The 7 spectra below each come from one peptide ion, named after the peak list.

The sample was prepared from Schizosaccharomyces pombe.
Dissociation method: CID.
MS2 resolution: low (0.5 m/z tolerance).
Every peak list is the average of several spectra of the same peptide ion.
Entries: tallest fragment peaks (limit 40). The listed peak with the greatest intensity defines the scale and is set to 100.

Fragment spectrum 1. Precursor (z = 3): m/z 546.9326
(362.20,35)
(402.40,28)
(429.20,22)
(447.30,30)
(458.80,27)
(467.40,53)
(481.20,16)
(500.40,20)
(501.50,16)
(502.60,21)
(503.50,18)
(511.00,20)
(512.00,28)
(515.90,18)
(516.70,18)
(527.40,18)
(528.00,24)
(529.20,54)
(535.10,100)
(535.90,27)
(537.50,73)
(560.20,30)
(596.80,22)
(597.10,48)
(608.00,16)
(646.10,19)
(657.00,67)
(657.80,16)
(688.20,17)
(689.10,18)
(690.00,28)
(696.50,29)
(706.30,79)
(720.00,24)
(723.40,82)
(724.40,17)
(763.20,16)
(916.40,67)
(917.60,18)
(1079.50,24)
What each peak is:
362.20 → y6 2+
402.40 → b7 2+
429.20 → y4-NH3
467.40 → y8 2+
515.90 → y9 2+
560.20 → y5
597.10 → b10 2+
688.20 → b6-H2O
706.30 → b6
723.40 → y6
724.40 → y6 isotope
916.40 → b8
917.60 → b8 isotope
1079.50 → b9
Rank 1: ETCQFPPLYNVEAK [very likely, 90%]

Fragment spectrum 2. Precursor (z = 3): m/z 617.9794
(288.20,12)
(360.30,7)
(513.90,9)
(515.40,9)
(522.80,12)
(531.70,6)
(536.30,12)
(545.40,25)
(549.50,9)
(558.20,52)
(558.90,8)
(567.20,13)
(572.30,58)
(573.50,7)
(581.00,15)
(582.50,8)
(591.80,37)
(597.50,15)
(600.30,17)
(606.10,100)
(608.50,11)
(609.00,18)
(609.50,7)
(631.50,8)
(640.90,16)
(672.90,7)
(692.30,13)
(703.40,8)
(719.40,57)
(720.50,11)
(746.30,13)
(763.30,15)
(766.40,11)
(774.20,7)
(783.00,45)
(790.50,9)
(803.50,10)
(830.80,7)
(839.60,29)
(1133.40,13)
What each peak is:
288.20 → y2
360.30 → y6 2+
515.40 → y4
522.80 → b10-H2O 2+
531.70 → b10 2+
536.30 → y10-H2O 2+
545.40 → y10 2+
558.20 → b11-H2O 2+
567.20 → b11 2+
572.30 → y5
581.00 → y11 2+
640.90 → b12 2+
672.90 → y13-H2O 2+
692.30 → b6
719.40 → y6
720.50 → y6 isotope
746.30 → b7-NH3
763.30 → b7
783.00 → b15 2+
790.50 → y7
803.50 → y15-H2O 2+
839.60 → b16 2+
1133.40 → b11
Rank 1: IDNFSDAPTTAFGQVLR [very likely, 90%]

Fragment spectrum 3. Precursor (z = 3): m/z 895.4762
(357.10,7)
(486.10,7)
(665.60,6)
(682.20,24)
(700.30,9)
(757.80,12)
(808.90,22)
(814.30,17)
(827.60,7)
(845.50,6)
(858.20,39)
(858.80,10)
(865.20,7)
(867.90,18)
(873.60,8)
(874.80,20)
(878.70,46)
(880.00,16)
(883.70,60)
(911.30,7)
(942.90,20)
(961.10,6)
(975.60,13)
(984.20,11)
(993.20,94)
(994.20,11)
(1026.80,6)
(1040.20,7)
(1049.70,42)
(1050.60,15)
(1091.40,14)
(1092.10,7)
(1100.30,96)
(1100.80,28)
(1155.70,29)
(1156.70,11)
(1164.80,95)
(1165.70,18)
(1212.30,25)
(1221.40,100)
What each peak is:
357.10 → b3
486.10 → b4
682.20 → b6-H2O
757.80 → y13 2+
814.30 → y14 2+
878.70 → y15 2+
942.90 → y16 2+
984.20 → y17-H2O 2+
993.20 → y17 2+
1026.80 → y9
1049.70 → y18 2+
1100.30 → y19 2+
1155.70 → y20-H2O 2+
1164.80 → y20 2+
1212.30 → y21-H2O 2+
1221.40 → y21 2+
Rank 1: DQIETLTQEINFLIDLNSVHITK [near certain, 99%]

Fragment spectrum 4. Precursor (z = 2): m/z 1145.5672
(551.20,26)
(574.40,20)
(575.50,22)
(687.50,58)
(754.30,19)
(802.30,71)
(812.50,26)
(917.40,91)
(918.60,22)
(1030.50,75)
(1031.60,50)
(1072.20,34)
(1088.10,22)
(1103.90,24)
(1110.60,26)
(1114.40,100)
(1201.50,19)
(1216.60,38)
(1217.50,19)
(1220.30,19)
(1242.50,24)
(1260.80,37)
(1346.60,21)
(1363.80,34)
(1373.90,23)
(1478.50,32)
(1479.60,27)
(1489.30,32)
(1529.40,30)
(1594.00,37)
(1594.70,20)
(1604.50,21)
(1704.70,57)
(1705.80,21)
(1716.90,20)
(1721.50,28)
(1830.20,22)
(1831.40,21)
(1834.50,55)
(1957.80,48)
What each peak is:
551.20 → b6-H2O
574.40 → y4
687.50 → y5
802.30 → y6
812.50 → b8
917.40 → y7
918.60 → y7 isotope
1030.50 → y8
1031.60 → y8 isotope
1216.60 → y10
1217.50 → y10 isotope
1242.50 → b12-H2O
1346.60 → y11-NH3
1363.80 → y11
1478.50 → y12
1479.60 → y12 isotope
1594.00 → y13
1716.90 → b16
1721.50 → y14
1834.50 → y15
1957.80 → b18
Rank 1: APVSTIQDDM(ox)SVIDDLLQWK [near certain, 99%]

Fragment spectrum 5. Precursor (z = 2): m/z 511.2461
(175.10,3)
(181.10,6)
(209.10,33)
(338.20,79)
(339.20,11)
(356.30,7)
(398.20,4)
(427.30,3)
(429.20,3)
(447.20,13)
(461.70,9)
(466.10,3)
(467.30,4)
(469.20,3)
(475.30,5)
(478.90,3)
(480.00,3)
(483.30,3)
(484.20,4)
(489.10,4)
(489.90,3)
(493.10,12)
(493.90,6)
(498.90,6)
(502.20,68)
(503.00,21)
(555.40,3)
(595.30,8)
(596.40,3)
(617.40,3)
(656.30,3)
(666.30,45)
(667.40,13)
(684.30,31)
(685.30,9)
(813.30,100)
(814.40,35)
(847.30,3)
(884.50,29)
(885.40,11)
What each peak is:
175.10 → y1
181.10 → a2
209.10 → b2
338.20 → y2
356.30 → b3
427.30 → b4
467.30 → y3
502.20 → prec-H2O 2+
555.40 → b5
595.30 → y4
596.40 → y4 isotope
656.30 → a6
666.30 → y5
667.40 → y5 isotope
684.30 → b6
685.30 → b6 isotope
813.30 → y6
814.40 → y6 isotope
847.30 → b7
884.50 → y7
885.40 → y7 isotope
Rank 1: HAFAQEYR [near certain, 99%]

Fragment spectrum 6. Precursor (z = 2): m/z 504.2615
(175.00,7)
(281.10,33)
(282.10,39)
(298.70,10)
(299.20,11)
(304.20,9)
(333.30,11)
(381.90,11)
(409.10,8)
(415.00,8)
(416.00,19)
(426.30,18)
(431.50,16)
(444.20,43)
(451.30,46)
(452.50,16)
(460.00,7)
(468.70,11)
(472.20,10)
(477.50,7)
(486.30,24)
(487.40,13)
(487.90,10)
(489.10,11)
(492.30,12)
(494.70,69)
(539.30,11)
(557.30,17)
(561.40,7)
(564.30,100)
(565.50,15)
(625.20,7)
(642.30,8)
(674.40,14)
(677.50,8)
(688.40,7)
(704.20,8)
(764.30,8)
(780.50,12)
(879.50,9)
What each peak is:
175.00 → y1
304.20 → y2
426.30 → b5-H2O
444.20 → b5
451.30 → y3
539.30 → b6-H2O
557.30 → b6
564.30 → y4
677.50 → y5
704.20 → b7
764.30 → y6
879.50 → y7
Rank 1: GADSIIFER [near certain, 99%]

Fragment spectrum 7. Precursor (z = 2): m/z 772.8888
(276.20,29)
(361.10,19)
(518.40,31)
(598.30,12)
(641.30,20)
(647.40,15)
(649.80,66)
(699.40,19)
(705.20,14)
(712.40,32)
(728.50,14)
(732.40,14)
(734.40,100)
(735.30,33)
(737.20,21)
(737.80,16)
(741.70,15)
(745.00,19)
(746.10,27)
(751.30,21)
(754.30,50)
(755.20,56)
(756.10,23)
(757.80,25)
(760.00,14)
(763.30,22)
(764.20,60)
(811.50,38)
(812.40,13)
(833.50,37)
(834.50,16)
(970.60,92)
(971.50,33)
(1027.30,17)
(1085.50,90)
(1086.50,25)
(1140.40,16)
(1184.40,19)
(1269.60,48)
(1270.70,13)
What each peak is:
276.20 → y2
361.10 → b3
518.40 → y4
647.40 → y5
649.80 → y11 2+
699.40 → y12 2+
712.40 → b6
734.40 → y6
735.30 → y6 isotope
764.20 → prec-H2O 2+
811.50 → b7
812.40 → b7 isotope
833.50 → y7
834.50 → y7 isotope
970.60 → y8
971.50 → y8 isotope
1027.30 → b9
1085.50 → y9
1086.50 → y9 isotope
1140.40 → b10
1184.40 → y10
1269.60 → b11
1270.70 → b11 isotope
Rank 1: FVNVDHVSELETR [near certain, 99%]